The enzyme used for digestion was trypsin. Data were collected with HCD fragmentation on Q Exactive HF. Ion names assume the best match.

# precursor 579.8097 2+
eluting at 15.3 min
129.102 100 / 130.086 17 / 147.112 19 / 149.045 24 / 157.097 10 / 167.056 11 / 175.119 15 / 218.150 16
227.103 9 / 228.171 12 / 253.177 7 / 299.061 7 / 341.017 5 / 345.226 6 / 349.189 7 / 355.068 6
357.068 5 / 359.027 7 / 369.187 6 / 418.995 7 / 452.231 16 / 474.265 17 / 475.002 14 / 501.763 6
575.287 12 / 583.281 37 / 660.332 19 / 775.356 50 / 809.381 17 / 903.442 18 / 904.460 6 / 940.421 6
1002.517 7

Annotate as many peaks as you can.
175.12 [y1]; 345.23 [y3]; 474.27 [y4]; 660.33 [y6]; 775.36 [y7]; 903.44 [y8]; 452.23 [y8++]; 1002.52 [y9]; 501.76 [y9++]; 157.10 [b2]; 129.10 [a2]; 228.17 [a3]

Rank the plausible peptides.
GVVKDADEAVR, probability 99%

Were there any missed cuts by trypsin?
1 in total, after K4.

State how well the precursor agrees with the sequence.
Against the calculated m/z of 579.8093, the error is +0.7 ppm.